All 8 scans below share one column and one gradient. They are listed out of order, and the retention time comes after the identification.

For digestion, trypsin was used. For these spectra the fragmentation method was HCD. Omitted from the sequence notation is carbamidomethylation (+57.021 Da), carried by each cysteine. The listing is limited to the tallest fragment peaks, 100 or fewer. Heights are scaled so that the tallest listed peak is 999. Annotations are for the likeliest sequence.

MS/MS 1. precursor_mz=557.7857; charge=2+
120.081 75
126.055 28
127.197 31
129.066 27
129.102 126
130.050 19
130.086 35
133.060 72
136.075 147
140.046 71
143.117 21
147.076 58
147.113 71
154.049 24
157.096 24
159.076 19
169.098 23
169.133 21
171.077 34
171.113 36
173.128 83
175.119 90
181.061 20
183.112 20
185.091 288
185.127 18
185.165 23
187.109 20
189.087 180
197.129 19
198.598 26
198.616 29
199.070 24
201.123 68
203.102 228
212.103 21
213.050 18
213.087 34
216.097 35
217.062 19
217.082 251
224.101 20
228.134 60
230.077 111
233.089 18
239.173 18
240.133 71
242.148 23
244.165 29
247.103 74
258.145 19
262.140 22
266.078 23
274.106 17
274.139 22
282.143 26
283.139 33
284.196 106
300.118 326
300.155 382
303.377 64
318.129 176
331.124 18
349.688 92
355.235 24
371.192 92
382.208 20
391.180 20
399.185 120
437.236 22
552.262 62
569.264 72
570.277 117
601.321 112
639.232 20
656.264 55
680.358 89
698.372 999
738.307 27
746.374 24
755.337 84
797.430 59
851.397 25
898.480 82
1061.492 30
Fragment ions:
- 147.113: y1
- 262.140: y2
- 391.180: y3
- 601.321: y5
- 698.372: y6
- 349.688: y6 2+
- 797.430: y7
- 898.480: y8
- 217.082: b2
- 318.129: b3
- 129.102: y1-H2O
- 130.086: y1-NH3
- 680.358: y6-H2O
- 199.070: b2-H2O
- 300.118: b3-H2O
- 399.185: b4-H2O
- 189.087: a2
- 169.133: VP-CO internal
- 173.128: TV-CO internal
- 183.112: TV-H2O internal
- 197.129: VP internal
- 201.123: TV internal
- 437.236: PPLE internal
- 552.262: PPLED internal
Possible sequences:
  SETVPPLEDK | 99%
Retention time: 19.5 min

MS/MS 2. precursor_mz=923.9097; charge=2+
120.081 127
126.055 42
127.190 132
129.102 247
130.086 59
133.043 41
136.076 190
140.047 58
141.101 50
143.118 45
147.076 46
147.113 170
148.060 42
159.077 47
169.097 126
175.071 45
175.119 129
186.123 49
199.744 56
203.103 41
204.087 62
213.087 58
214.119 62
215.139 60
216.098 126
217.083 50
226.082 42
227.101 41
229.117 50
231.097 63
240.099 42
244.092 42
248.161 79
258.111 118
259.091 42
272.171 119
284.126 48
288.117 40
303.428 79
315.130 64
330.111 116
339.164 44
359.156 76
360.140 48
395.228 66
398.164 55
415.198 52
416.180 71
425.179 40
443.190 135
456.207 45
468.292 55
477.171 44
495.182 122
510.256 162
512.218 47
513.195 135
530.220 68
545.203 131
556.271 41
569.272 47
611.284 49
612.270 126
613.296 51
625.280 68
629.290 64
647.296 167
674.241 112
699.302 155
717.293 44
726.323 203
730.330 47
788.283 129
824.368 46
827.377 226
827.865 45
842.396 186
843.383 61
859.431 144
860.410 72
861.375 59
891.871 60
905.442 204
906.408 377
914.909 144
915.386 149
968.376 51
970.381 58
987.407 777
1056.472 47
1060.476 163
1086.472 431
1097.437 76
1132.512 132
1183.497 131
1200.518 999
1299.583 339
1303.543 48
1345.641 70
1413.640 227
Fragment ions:
- 147.113: y1
- 248.161: y2
- 395.228: y3
- 510.256: y4
- 625.280: y5
- 726.323: y6
- 827.377: y7
- 987.407: y8
- 1086.472: y9
- 1200.518: y10
- 1299.583: y11
- 1413.640: y12
- 175.071: b2
- 647.296: b7
- 860.410: b9
- 129.102: y1-H2O
- 130.086: y1-NH3
- 970.381: y8-NH3
- 1183.497: y10-NH3
- 827.865: y15-H2O 2+
- 258.111: b3-H2O
- 315.130: b4-H2O
- 416.180: b5-H2O
- 530.220: b6-H2O
- 629.290: b7-H2O
- 842.396: b9-H2O
- 843.383: b9-NH3
- 147.076: a2
- 914.909: precursor-H2O 2+
- 915.386: precursor-NH3 2+
- 159.077: TG internal
- 186.123: NV-CO internal
- 203.103: TT internal
- 214.119: NV internal
- 216.098: TN internal
- 217.083: TD internal
- 120.081: imm F
- 133.043: imm C(cam)
Possible sequences:
  SSTGTNVNVCTTDDFTK | 99%
Retention time: 36.0 min

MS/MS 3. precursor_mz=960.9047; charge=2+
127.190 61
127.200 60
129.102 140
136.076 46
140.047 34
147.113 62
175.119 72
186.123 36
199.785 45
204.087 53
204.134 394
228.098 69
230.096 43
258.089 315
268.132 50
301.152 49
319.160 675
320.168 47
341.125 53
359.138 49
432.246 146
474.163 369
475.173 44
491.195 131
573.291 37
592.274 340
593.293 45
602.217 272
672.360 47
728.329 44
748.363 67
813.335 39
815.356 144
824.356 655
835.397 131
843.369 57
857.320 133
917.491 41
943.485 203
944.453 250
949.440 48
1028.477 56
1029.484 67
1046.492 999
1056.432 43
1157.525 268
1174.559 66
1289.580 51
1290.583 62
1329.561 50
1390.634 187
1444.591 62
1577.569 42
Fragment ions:
- 147.113: y1
- 204.134: y2
- 319.160: y3
- 432.246: y4
- 592.274: y5
- 748.363: y7
- 835.397: y8
- 949.440: y9
- 1046.492: y10
- 1174.559: y11
- 1289.580: y12
- 1390.634: y13
- 824.356: y15 2+
- 129.102: y1-H2O
- 186.123: y2-H2O
- 301.152: y3-H2O
- 1028.477: y10-H2O
- 1157.525: y11-NH3
- 815.356: y15-H2O 2+
- 230.096: PC-CO internal
- 258.089: PC internal
- 341.125: TPC-H2O internal
- 359.138: TPC internal
- 474.163: PCTD internal
- 1029.484: y10-H2O iso1
- 1290.583: y12 iso1
Possible sequences:
  DGTPCTDQPNSGVCIN(+0.98)GK | 99%
Retention time: 27.7 min

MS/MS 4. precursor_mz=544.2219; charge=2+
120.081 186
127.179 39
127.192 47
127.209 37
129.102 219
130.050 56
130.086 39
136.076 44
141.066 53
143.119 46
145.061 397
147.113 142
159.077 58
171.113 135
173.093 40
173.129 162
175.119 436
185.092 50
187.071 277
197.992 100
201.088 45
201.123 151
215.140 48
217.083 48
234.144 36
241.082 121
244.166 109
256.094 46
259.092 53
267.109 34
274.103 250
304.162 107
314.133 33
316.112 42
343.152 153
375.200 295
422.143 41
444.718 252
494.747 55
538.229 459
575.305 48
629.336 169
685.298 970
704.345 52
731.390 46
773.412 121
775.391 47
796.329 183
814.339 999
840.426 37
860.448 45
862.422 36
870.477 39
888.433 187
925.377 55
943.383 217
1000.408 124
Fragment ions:
- 175.119: y1
- 304.162: y2
- 375.200: y3
- 538.229: y4
- 685.298: y5
- 343.152: y5 2+
- 814.339: y6
- 943.383: y7
- 1000.408: y8
- 145.061: b2
- 274.103: b3
- 796.329: y6-H2O
- 925.377: y7-H2O
- 256.094: b3-H2O
- 159.077: GE-CO internal
- 173.093: AE-CO internal
- 187.071: GE internal
- 201.088: AE internal
- 241.082: EE-H2O internal
- 259.092: EE internal
- 316.112: GEE internal
- 120.081: imm F
Possible sequences:
  SGEEFM(+31.99)AER | 90%
Retention time: 9.5 min

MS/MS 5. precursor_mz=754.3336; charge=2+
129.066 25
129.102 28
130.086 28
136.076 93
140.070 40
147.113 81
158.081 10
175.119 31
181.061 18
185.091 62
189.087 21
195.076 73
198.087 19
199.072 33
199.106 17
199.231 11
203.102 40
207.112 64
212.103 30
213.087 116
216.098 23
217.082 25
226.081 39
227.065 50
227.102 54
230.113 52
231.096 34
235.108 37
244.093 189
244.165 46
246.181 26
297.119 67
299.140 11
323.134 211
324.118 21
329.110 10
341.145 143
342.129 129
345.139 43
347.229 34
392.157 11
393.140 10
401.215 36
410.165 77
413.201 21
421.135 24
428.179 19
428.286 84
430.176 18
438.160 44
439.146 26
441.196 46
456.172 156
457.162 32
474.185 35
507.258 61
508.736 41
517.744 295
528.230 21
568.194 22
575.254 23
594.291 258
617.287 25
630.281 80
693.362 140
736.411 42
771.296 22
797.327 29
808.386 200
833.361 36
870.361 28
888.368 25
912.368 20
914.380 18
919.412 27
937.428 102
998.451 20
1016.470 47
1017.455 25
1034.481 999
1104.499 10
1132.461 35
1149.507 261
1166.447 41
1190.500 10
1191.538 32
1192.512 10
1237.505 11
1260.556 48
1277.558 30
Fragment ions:
- 147.113: y1
- 246.181: y2
- 347.229: y3
- 507.258: y4
- 594.291: y5
- 693.362: y6
- 808.386: y7
- 937.428: y8
- 1034.481: y9
- 517.744: y9 2+
- 1149.507: y10
- 575.254: y10 2+
- 1277.558: y11
- 231.096: b2
- 474.185: b4
- 914.380: b8
- 129.102: y1-H2O
- 130.086: y1-NH3
- 919.412: y8-H2O
- 1016.470: y9-H2O
- 1017.455: y9-NH3
- 508.736: y9-H2O 2+
- 630.281: y11-H2O 2+
- 213.087: b2-H2O
- 341.145: b3-H2O
- 342.129: b3-NH3
- 456.172: b4-H2O
- 203.102: a2
- 199.106: PE-CO internal
- 212.103: TQ-H2O internal
- 216.098: QD-CO internal
- 227.102: PE internal
- 230.113: TQ internal
- 244.093: QD internal
- 345.139: TQD internal
- 441.196: PEDV internal
- 528.230: PEDVS internal
Possible sequences:
  ETQDPEDVSCTVK | 99%
Retention time: 15.9 min

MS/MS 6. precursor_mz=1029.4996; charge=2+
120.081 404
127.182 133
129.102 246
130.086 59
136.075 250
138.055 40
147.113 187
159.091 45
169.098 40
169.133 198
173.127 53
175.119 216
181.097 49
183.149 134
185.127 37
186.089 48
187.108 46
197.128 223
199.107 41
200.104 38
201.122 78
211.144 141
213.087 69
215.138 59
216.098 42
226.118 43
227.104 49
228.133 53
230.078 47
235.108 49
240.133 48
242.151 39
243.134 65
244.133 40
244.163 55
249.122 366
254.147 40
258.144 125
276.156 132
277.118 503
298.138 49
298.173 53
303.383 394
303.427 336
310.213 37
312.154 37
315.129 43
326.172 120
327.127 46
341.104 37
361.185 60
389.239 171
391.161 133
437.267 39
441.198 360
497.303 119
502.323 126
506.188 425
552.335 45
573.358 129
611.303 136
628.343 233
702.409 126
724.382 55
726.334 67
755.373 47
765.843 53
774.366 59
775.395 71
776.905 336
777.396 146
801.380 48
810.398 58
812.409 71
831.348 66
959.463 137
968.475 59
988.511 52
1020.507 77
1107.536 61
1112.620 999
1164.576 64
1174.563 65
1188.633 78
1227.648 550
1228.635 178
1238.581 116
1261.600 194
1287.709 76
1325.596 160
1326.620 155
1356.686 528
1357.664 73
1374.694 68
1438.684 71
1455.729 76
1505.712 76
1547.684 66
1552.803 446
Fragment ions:
- 147.113: y1
- 276.156: y2
- 389.239: y3
- 502.323: y4
- 573.358: y5
- 702.409: y6
- 1112.620: y10
- 1227.648: y11
- 1356.686: y12
- 1552.803: y14
- 776.905: y14 2+
- 277.118: b2
- 391.161: b3
- 506.188: b4
- 831.348: b7
- 129.102: y1-H2O
- 130.086: y1-NH3
- 258.144: y2-H2O
- 249.122: a2
- 169.098: PA internal
- 169.133: PV-CO internal
- 185.127: AL internal
- 197.128: PV internal
- 213.087: DP internal
- 215.138: EI-CO internal
- 230.078: ND internal
- 243.134: EI internal
- 298.138: PAE internal
- 312.154: DPV internal
- 326.172: PVE internal
- 327.127: NDP internal
- 441.198: DPVE internal
- 611.303: PAEIEA internal
- 120.081: imm F
Possible sequences:
  FENDPVEDPAEIEALIEK | 99%
Retention time: 71.5 min

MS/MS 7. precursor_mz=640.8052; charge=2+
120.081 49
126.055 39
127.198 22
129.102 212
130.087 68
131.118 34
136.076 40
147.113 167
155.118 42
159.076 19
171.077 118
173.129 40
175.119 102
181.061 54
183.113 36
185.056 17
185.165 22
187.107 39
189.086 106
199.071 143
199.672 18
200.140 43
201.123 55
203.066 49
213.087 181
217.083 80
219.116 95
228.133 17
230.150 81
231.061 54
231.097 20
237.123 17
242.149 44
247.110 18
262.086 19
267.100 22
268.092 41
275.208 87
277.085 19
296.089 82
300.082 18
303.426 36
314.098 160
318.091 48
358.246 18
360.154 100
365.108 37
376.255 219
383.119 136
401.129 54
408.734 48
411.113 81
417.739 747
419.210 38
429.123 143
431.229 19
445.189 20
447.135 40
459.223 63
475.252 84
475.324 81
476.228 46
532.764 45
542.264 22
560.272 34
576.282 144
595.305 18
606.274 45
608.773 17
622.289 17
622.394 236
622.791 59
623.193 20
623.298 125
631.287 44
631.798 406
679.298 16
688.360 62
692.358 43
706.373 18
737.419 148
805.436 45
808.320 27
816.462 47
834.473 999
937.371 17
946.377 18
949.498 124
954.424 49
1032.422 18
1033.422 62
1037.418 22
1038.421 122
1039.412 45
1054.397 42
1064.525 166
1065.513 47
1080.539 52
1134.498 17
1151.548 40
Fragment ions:
- 147.113: y1
- 275.208: y2
- 376.255: y3
- 475.324: y4
- 622.394: y5
- 737.419: y6
- 834.473: y7
- 417.739: y7 2+
- 949.498: y8
- 475.252: y8 2+
- 1064.525: y9
- 532.764: y9 2+
- 1151.548: y10
- 576.282: y10 2+
- 217.083: b2
- 447.135: b4
- 1134.498: b10
- 129.102: y1-H2O
- 130.087: y1-NH3
- 358.246: y3-H2O
- 816.462: y7-H2O
- 408.734: y7-H2O 2+
- 199.071: b2-H2O
- 314.098: b3-H2O
- 429.123: b4-H2O
- 189.086: a2
- 631.798: precursor-H2O 2+
- 173.129: VT-CO internal
- 183.113: VT-H2O internal
- 185.056: SD-H2O internal
- 201.123: VT internal
- 203.066: SD internal
- 213.087: DP internal
- 230.150: TK internal
- 231.061: DD internal
- 300.082: SDD-H2O internal
- 318.091: SDD internal
- 360.154: PDF internal
- 459.223: PDFV internal
- 560.272: PDFVT internal
- 120.081: imm F
Possible sequences:
  ESDDPDFVTKK | 99%
Retention time: 10.9 min

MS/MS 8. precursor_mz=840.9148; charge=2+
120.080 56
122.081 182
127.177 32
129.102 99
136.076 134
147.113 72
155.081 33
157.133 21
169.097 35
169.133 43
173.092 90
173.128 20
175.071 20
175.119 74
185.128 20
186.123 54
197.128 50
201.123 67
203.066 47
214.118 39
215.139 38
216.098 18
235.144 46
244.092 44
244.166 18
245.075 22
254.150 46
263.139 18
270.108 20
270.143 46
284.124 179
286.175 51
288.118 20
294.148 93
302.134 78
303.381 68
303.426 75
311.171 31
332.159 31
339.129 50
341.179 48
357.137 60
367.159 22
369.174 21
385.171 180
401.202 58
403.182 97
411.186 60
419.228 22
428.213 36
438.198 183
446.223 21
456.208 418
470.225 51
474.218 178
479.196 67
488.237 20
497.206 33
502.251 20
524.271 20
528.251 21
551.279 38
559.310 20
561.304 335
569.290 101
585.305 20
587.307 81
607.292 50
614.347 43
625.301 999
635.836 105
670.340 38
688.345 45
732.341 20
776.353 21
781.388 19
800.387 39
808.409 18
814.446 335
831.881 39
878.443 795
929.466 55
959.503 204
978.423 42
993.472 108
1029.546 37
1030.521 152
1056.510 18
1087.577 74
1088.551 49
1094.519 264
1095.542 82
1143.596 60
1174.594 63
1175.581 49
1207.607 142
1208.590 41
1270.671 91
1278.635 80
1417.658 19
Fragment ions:
- 147.113: y1
- 294.148: y2
- 528.251: y4
- 625.301: y5
- 781.388: y7
- 878.443: y8
- 993.472: y9
- 1094.519: y10
- 1207.607: y11
- 1278.635: y12
- 203.066: b2
- 302.134: b3
- 403.182: b4
- 474.218: b5
- 587.307: b6
- 688.345: b7
- 1056.510: b11
- 129.102: y1-H2O
- 561.304: y5-CH4SO
- 814.446: y8-CH4SO
- 929.466: y9-CH4SO
- 488.237: y9-H2O 2+
- 1030.521: y10-CH4SO
- 284.124: b3-H2O
- 385.171: b4-H2O
- 456.208: b5-H2O
- 569.290: b6-H2O
- 670.340: b7-H2O
- 175.071: a2
- 446.223: a5
- 559.310: a6
- 155.081: PG internal
- 157.133: AI-CO internal
- 169.097: PA internal
- 169.133: VP-CO internal
- 173.092: TA internal
- 173.128: VT-CO internal
- 185.128: AI internal
- 197.128: VP internal
- 201.123: VT internal
- 215.139: IT internal
- 254.150: PGV internal
- 270.108: DPG internal
- 286.175: TAI internal
- 332.159: PAY internal
- 369.174: DPGV internal
- 401.202: AITD internal
- 479.196: PAYM(+15.99) internal
- 585.305: PGVPAY internal
- 136.076: imm Y
Possible sequences:
  DSVTAITDPGVPAYM(+15.99)K | 99%
Retention time: 49.2 min